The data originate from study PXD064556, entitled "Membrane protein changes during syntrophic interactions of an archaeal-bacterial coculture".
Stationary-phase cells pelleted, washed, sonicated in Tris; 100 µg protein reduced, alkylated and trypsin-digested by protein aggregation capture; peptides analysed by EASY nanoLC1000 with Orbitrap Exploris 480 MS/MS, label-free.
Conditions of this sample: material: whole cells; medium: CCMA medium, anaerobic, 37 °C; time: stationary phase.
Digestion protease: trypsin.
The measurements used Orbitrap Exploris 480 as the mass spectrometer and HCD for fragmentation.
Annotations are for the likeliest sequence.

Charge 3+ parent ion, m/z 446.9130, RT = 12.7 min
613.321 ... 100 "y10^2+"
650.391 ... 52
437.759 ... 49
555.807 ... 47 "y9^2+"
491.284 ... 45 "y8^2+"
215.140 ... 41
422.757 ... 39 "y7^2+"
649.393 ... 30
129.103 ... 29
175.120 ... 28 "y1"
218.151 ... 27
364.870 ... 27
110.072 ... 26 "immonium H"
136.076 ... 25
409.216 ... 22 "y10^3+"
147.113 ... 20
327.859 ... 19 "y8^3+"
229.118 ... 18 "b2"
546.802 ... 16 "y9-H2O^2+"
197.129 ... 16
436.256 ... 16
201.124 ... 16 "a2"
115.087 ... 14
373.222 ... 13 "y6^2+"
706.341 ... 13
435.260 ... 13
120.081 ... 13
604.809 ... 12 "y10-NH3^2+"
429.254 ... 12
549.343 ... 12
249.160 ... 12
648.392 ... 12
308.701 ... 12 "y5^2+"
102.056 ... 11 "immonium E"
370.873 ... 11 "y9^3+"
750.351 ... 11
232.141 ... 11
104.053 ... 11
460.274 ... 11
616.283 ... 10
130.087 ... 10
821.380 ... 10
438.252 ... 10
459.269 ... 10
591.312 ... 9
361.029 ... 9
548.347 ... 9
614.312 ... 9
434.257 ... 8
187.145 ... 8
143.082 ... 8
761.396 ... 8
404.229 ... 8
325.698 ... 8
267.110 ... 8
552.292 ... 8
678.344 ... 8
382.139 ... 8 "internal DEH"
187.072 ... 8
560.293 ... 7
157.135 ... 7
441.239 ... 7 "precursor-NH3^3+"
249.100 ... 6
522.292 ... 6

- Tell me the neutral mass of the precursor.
  1337.717 Da; that is (m/z − 1.00728) times 3.

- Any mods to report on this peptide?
  No, none.

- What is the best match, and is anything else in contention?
  LDEHVELATRR, 99%